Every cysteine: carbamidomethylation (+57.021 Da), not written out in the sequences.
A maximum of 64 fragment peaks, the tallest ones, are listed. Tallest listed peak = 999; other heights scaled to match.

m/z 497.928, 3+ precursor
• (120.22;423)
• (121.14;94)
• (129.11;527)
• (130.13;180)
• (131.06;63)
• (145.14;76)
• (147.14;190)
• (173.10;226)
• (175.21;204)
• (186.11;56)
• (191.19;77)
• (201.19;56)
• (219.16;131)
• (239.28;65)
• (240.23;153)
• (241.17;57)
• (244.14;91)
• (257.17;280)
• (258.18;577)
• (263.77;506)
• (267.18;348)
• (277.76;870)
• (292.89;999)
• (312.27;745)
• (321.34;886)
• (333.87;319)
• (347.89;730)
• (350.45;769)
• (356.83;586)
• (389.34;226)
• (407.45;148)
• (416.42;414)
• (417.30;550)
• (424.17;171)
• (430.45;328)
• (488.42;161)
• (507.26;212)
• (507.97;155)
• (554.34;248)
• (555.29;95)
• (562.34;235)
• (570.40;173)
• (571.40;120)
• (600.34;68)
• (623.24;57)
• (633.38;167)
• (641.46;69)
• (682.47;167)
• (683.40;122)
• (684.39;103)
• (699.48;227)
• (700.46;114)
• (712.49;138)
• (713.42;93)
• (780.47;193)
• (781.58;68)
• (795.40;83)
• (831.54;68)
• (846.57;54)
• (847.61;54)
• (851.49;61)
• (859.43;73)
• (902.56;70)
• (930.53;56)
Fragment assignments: 120.22 (immonium F) | 129.11 (a1 or y1-H2O) | 147.14 (y1) | 257.17 (y2-H2O) | 277.76 (b4++) | 321.34 (b5++) | 347.89 (b6-H2O++) | 356.83 (b6++) | 389.34 (a3) | 417.30 (b3) | 430.45 (b7++) | 507.26 (b9-H2O++) | 554.34 (b4) | 555.29 (b4 isotope) | 562.34 (y5) | 600.34 (b11-H2O++) | 623.24 (b5-H2O) | 633.38 (y6) | 641.46 (b5) | 712.49 (b6) | 780.47 (y7) | 781.58 (y7 isotope) | 851.49 (y8) | 859.43 (b7) | 930.53 (b8)
Sequence: RLFHSAFATADQK (very high, 99%)
Formula: C67H102N20O19
Calculated mass: 1490.7630 Da
Backbone bonds with an ion: 7 of 12
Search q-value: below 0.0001
Protein's organism: Mycolicibacterium smegmatis
Neutral mass: 1490.762 Da
Order not shown by the fragments: R1-F3, T9-Q12

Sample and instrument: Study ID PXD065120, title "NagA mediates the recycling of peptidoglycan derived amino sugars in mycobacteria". The specimen is from Mycolicibacterium smegmatis. Sample details: material: whole cells; medium: Middlebrook 7H9; time: mid-exponential phase (OD600 0.8); genotype: wild type. Digestion protease: trypsin. Run on Orbitrap Fusion. Low-resolution MS/MS; allow 0.5 m/z on fragment masses.